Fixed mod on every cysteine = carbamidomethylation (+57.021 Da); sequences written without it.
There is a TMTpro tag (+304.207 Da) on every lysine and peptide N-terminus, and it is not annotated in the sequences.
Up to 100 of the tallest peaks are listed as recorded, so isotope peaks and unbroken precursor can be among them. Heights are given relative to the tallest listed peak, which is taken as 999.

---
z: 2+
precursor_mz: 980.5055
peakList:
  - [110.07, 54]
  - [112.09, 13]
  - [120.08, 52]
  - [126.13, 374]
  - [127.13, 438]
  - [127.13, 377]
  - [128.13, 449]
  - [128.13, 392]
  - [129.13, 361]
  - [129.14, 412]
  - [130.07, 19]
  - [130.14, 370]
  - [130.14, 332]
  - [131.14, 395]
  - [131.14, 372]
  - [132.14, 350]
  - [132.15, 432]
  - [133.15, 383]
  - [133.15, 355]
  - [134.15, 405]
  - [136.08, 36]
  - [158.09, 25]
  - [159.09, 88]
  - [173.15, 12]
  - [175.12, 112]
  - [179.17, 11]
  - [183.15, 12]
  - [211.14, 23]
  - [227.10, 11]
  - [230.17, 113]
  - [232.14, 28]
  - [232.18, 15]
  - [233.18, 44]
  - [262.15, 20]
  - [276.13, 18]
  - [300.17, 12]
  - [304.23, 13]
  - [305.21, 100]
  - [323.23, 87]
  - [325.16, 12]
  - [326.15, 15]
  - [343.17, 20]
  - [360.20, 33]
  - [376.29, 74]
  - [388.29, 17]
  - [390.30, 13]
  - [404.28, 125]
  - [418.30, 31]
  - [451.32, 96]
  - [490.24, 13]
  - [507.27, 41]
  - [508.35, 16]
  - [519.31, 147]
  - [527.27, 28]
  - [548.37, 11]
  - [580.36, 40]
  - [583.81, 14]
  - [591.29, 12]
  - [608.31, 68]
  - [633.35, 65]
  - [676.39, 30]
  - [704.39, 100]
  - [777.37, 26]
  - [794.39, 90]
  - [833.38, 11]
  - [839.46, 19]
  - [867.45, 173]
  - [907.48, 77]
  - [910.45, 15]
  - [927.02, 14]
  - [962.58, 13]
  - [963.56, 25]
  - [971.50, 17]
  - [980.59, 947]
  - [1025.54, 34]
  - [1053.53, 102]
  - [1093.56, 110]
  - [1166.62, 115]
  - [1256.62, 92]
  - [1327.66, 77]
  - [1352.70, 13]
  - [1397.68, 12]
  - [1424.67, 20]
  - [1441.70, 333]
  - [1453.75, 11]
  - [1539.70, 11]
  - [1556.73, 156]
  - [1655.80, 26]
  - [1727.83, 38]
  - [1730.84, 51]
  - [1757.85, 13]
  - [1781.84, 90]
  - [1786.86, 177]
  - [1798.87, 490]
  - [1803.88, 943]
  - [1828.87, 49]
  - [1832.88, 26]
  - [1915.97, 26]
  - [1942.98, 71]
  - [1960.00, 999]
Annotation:
y1: 175.12
y2: 232.14
y3: 360.20
y4: 507.27
y5: 608.31
y6: 794.39
y7: 907.48
y8: 1093.56
y9: 1256.62
y10: 1327.66
y11: 1441.70
y12: 1556.73
b1: 404.28
b2: 519.31
b3: 633.35
b4: 704.39
b5: 867.45
b6: 1053.53
b7: 1166.62
b8: 1352.70
b9: 1453.75
y1-NH3: 158.09
y3-NH3: 343.17
y4-NH3: 490.24
y5-NH3: 591.29
y6-NH3: 777.37
y11-NH3: 1424.67
y12-NH3: 1539.70
a1: 376.29
a4: 676.39
a5: 839.46
a6: 1025.54
precursor-H2O^2+: 971.50
precursor: 1960.00
immonium R-NH3: 112.09
immonium F: 120.08
immonium Y: 136.08
immonium W: 159.09
whole tag: 305.21
reporter ion: 126.13
reporter ion: 127.13
reporter ion: 127.13
reporter ion: 128.13
reporter ion: 128.13
reporter ion: 129.13
reporter ion: 129.14
reporter ion: 130.14
reporter ion: 130.14
reporter ion: 131.14
reporter ion: 131.14
reporter ion: 132.14
reporter ion: 132.15
reporter ion: 133.15
reporter ion: 133.15
reporter ion: 134.15
Leading candidate: VDNAYWLWTFQGR (confidence 0.99)
Modifications: only the fixed ones
Chemical formula: C87[13C]7H131N21[15N]2O23
Mass error: +0.0 ppm
Bonds covered: 12 of 12
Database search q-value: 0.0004
From protein: Eukaryotic translation initiation factor 3 subunit B (EIF3B, A0A9F5N6H5)
Residues: 440-452
Taxon: Python bivittatus
Observed mass: 1958.996 Da
Order not fixed by the main ion series: none

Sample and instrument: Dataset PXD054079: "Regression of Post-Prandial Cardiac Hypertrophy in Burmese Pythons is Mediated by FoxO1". Organism: Python bivittatus. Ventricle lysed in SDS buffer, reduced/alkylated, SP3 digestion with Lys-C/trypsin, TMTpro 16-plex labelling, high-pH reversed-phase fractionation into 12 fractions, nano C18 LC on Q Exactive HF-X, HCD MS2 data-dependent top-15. Experimental condition: material: heart ventricle tissue; mixed: pooled feeding timepoints (TMT multiplex). The peptides result from digestion with trypsin. Which instrument? Q Exactive HF-X. Fragment m/z values are singly charged equivalents where a charge could be assigned, and as recorded otherwise.